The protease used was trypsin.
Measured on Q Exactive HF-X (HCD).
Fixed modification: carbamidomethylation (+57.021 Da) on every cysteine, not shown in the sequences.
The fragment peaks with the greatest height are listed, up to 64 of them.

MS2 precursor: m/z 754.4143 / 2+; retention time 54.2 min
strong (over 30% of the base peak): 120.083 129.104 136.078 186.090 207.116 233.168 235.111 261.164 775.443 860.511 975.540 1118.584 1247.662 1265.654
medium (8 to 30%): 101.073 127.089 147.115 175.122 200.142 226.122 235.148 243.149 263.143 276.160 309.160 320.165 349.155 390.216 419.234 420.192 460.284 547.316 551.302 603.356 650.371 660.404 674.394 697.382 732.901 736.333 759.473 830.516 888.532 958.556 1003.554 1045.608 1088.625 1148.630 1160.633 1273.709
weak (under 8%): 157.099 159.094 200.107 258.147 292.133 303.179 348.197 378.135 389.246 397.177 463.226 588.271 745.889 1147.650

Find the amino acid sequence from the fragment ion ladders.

The neutral mass is 1506.814 Da for the 2+ precursor at m/z 754.4143.

The y ions, taken from the C-terminus, build up from water plus a proton (19.018):
y1 147.115: +128.097 = K
y2 276.160: +129.045 = E
y3 389.246: +113.086 = L/I
y4 460.284: +71.038 = A
y5 547.316: +87.032 = S
y6 660.404: +113.088 = L/I
y7 759.473: +99.069 = V
y8 830.516: +71.043 = A
y10 1045.608: +215.092 = a gap that fits N + T, or Q + S (order open)
y11 1160.633: +115.025 = D
y12 1247.662: +87.029 = S
Whole peptide (MH+) minus the last y ion: 260.16 = a gap that fits F + L/I (order open)

b series, read from the N-terminus, starting from a proton (1.007):
b2 261.164: +260.157 = a gap that fits F + L/I (order open)
b3 348.197: +87.033 = S
b4 463.226: +115.029 = D

What the steps support is {260.157}SD{215.092}AVLSALEK; they leave the rest open. L = Leu or Ile.

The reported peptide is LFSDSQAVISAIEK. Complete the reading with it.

LF weighs 260.152, for the gap of 260.157.
SQ weighs 215.091, for the gap of 215.092.
Peptide mass: 1506.793 Da (calculated).

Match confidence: confident, 99%
Matched peaks: a(2) at 233.168, imm(F) at 120.083, y(1)-H2O at 129.104, y(12) at 1247.662, b(2) at 261.164, y(6) at 660.404, y(8) at 830.516, y(5) at 547.316, y(7) at 759.473, imm(Q) at 101.073, y(10) at 1045.608, y(1) at 147.115, y(11) at 1160.633, y(2) at 276.160, y(4) at 460.284, b(4) at 463.226, b(3) at 348.197, y(2)-H2O at 258.147, y(3) at 389.246